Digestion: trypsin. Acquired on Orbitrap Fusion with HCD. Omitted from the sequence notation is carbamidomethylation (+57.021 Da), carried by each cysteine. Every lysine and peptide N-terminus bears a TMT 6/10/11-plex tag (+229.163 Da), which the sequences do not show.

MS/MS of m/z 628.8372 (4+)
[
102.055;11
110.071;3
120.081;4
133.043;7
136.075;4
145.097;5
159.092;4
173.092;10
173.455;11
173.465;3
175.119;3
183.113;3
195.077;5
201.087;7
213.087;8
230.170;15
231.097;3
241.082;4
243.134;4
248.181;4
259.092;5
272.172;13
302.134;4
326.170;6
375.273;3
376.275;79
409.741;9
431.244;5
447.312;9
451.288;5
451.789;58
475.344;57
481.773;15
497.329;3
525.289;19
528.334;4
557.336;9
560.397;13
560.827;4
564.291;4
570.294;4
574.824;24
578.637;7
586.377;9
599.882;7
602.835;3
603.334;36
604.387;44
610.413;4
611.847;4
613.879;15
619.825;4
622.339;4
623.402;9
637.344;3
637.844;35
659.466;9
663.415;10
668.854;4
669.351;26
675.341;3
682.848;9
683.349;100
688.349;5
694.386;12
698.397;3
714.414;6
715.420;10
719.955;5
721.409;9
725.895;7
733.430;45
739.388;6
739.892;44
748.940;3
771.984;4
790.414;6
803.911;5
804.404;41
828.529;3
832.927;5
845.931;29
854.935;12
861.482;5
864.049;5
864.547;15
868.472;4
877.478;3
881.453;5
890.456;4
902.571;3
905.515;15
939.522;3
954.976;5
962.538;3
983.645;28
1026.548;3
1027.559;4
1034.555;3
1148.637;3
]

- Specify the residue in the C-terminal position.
  K (lysine).

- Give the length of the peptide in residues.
  Length: 16 residues.

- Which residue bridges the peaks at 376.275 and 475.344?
  The gap equals 99.069 and corresponds to valine (V), which has a residue mass of 99.068.

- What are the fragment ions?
  102.055 is Imm-E; 133.043 is Imm-C(cam); 145.097 is internal-TA-CO; 173.092 is internal-TA; 201.087 is internal-AE; 213.087 is internal-ET-H2O; 230.170 is intact tag; 231.097 is internal-ET; 241.082 is internal-EE-H2O; 243.134 is internal-LE; 259.092 is internal-EE; 302.134 is internal-DSV; 376.275 is y1; 475.344 is y2; 481.773 is b4++; 525.289 is b5++; 574.824 is b6++; 586.377 is y3-H2O; 603.334 is b7++; 604.387 is y3; 682.848 is y10++; 683.349 is b8++; 715.420 is y4-H2O; 733.430 is y4; 739.892 is b9++; 845.931 is b11-H2O++; 854.935 is b11++; 881.453 is b12-H2O++; 890.456 is b12++; 905.515 is y6; 954.976 is b13++; 962.538 is b4; 1034.555 is y7; 1148.637 is b6

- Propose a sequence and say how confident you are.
  KMEDSVGCLETAEEVK (0.99)
Looks chimeric with: LSKDPNIVIAK (3+), giving 447.312 is y2; 560.397 is y3; 659.466 is y4; 902.571 is b4; 983.645 is y7